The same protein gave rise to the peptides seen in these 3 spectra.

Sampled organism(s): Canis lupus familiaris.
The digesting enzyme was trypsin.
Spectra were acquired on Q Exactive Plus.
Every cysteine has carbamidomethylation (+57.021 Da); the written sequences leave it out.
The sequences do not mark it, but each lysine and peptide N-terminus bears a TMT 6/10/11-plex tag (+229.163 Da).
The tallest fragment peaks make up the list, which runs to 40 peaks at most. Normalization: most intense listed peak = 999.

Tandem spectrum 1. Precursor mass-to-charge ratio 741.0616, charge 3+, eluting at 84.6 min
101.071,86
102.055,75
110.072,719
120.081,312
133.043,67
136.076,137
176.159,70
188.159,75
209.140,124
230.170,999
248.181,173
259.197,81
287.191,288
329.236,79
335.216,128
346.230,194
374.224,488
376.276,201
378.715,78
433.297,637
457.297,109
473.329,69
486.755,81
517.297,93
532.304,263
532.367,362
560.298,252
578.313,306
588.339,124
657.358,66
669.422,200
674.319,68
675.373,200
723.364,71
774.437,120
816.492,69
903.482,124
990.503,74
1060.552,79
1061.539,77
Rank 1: MGVASVESASGEAFHVGK (99%)
Ions assigned:
101.071,86 (?)
102.055,75 (immonium E)
110.072,719 (immonium H)
120.081,312 (immonium F)
133.043,67 (?)
136.076,137 (?)
176.159,70 (?)
188.159,75 (?)
209.140,124 (?)
230.170,999 (cleaved tag)
248.181,173 (?)
259.197,81 (?)
287.191,288 (?)
329.236,79 (?)
335.216,128 (y4 2+)
346.230,194 (?)
374.224,488 (?)
376.276,201 (y1)
378.715,78 (?)
433.297,637 (y2)
457.297,109 (?)
473.329,69 (?)
486.755,81 (?)
517.297,93 (b3)
532.304,263 (?)
532.367,362 (y3)
560.298,252 (?)
578.313,306 (?)
588.339,124 (b4)
657.358,66 (b5-H2O)
669.422,200 (y4)
674.319,68 (?)
675.373,200 (b5)
723.364,71 (?)
774.437,120 (b6)
816.492,69 (y5)
903.482,124 (b7)
990.503,74 (b8)
1060.552,79 (?)
1061.539,77 (b9)

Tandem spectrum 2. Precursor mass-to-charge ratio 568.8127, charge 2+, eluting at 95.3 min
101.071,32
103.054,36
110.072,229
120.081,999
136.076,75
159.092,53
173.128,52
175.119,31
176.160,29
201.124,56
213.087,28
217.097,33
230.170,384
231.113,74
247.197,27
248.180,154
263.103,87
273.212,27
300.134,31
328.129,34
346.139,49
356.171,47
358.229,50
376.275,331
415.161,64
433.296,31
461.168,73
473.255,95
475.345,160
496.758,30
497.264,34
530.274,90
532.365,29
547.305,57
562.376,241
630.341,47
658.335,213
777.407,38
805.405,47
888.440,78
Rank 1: QDGQFTVL (95%)
Ions assigned:
101.071,32 (immonium Q)
103.054,36 (?)
110.072,229 (?)
120.081,999 (immonium F)
136.076,75 (?)
159.092,53 (?)
173.128,52 (?)
175.119,31 (?)
176.160,29 (?)
201.124,56 (?)
213.087,28 (?)
217.097,33 (?)
230.170,384 (cleaved tag)
231.113,74 (?)
247.197,27 (?)
248.180,154 (?)
263.103,87 (?)
273.212,27 (?)
300.134,31 (?)
328.129,34 (?)
346.139,49 (?)
356.171,47 (?)
358.229,50 (b1)
376.275,331 (?)
415.161,64 (?)
433.296,31 (?)
461.168,73 (?)
473.255,95 (b2)
475.345,160 (?)
496.758,30 (?)
497.264,34 (?)
530.274,90 (b3)
532.365,29 (?)
547.305,57 (?)
562.376,241 (?)
630.341,47 (a4)
658.335,213 (b4)
777.407,38 (a5)
805.405,47 (b5)
888.440,78 (b6-H2O)

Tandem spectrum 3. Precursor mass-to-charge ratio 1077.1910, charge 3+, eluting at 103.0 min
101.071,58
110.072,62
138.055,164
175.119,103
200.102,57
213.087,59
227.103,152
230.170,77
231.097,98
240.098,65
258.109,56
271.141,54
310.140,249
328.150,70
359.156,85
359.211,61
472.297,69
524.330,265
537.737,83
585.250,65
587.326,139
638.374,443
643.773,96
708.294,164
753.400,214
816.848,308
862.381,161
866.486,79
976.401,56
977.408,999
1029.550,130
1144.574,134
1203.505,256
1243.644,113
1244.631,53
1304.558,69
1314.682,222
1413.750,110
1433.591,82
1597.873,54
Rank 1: ELDCDDPETEQAALVAVDYIN(deam)NHVLR (90%) / ELDCDDPETEQAALVAVDYINN(deam)HVLR (10%)
Ions assigned, taking the likeliest candidate:
101.071,58 (immonium Q)
110.072,62 (immonium H)
138.055,164 (?)
175.119,103 (y1)
200.102,57 (internal QA)
213.087,59 (internal DP)
227.103,152 (internal PE)
230.170,77 (cleaved tag)
231.097,98 (internal ET)
240.098,65 (internal EQ-H2O)
258.109,56 (internal EQ)
271.141,54 (internal QAA)
310.140,249 (internal PET-H2O)
328.150,70 (internal PET)
359.156,85 (internal TEQ)
359.211,61 (b1)
472.297,69 (b2)
524.330,265 (y4)
537.737,83 (?)
585.250,65 (internal PETEQ)
587.326,139 (b3)
638.374,443 (y5)
643.773,96 (?)
708.294,164 (?)
753.400,214 (y6)
816.848,308 (?)
862.381,161 (b5)
866.486,79 (y7)
976.401,56 (?)
977.408,999 (b6)
1029.550,130 (y8)
1144.574,134 (y9)
1203.505,256 (b8)
1243.644,113 (y10)
1244.631,53 (?)
1304.558,69 (b9)
1314.682,222 (y11)
1413.750,110 (y12)
1433.591,82 (b10)
1597.873,54 (y14)

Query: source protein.
Alpha-2-HS-glycoprotein (AHSG, A0A8C0P2U0).

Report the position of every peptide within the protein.
ELDCDDPETEQAALVAVDYINNHVLR (29-54), QDGQFTVL (121-128), MGVASVESASGEAFHVGK (319-336).

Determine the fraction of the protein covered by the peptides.
covered=52; length=365 residues; coverage=14%